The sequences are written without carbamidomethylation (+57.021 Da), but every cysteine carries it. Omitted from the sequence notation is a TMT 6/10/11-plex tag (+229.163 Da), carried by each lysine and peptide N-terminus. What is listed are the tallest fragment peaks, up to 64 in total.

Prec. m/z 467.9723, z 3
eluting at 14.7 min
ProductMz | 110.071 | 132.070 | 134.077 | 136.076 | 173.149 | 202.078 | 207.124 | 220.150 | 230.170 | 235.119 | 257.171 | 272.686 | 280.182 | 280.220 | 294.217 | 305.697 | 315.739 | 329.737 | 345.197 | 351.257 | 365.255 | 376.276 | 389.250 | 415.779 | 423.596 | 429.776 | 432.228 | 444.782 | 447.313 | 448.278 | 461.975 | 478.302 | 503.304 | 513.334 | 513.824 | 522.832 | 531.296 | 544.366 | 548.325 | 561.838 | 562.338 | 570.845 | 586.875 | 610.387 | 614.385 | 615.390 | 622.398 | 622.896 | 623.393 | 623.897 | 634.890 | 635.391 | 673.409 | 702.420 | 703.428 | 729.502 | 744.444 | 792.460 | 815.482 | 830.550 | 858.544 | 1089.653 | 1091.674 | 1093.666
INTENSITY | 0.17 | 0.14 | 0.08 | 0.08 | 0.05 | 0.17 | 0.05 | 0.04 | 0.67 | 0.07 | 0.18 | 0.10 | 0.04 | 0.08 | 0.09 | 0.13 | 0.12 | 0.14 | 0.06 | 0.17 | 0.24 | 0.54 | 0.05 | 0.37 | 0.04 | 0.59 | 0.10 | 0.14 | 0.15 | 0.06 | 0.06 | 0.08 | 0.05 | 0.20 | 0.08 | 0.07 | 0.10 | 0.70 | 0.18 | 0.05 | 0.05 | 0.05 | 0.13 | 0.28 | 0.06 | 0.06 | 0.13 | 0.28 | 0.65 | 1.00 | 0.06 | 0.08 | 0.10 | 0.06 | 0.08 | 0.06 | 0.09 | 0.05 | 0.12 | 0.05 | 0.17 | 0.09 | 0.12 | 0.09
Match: KVGDPAK
Probability correct: 80%
Runners-up: none of these [20%]
Neutral mass: 1400.895 Da
Peak identities: tag ion (230.170) | y3++ (272.686) | b1++ (294.217) | y1 (376.276) | b4++ (429.776) | y2 (447.313) | b5++ (478.302) | b6++ (513.824) | y3 (544.366) | y6 (815.482) | a4 (830.550) | b4 (858.544)

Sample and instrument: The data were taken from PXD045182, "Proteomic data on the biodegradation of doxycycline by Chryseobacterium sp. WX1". organism=Chryseobacterium sp. P567. The sample: strain: WX1; material: cells; time: 24 h; medium: doxycycline degradation medium. Proteins were proteolysed with trypsin. Spectra from Orbitrap Exploris 480, fragmentation method HCD.